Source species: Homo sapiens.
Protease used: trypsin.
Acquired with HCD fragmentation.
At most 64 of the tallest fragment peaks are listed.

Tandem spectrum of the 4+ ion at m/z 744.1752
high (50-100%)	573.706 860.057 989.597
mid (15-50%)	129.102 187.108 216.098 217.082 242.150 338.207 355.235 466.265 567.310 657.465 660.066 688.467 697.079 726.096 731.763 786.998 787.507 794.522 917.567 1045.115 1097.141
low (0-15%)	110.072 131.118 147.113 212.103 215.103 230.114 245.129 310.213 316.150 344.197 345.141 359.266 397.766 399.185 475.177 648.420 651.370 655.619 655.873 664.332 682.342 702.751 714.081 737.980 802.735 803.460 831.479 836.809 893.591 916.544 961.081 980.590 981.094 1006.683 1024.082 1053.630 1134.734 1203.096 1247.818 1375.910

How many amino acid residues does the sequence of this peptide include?
The peptide has 27 residues.

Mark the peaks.
* 110.072 = imm. H
* 129.102 = y1-H2O
* 147.113 = y1
* 187.108 = VS internal
* 212.103 = QT-H2O internal
* 215.103 = DV internal
* 216.098 = SQ internal
* 217.082 = TD internal
* 230.114 = QT internal
* 242.150 = LQ internal
* 245.129 = PF internal
* 310.213 = a3
* 316.150 = TDV internal
* 338.207 = b3
* 344.197 = PFV internal
* 345.141 = QTD internal
* 355.235 = LLQ internal
* 359.266 = y3
* 397.766 = y7++
* 466.265 = b4
* 567.310 = b5
* 573.706 = y15+++
* 657.465 = y6
* 660.066 = y18+++
* 664.332 = b6-H2O
* 682.342 = b6
* 688.467 = y12++
* 702.751 = y19+++
* 731.763 = y20+++
* 794.522 = y7
* 836.809 = y23+++
* 860.057 = y15++
* 893.591 = y8
* 917.567 = y16++
* 961.081 = y17++
* 980.590 = y18-H2O++
* 981.094 = y18-NH3++
* 989.597 = y18++
* 1006.683 = y9
* 1045.115 = y19-NH3++
* 1053.630 = y19++
* 1097.141 = y20++
* 1134.734 = y10
* 1247.818 = y11
* 1375.910 = y12

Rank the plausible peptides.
{"(pyro)-QLLQTDVSQGSDPFVKIQLVHGLKLVK": "confident, 99%"}

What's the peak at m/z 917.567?
The m/z 917.567 peak is y16++, meaning the last 16 residues (DPFVKIQLVHGLKLVK), charge 2+.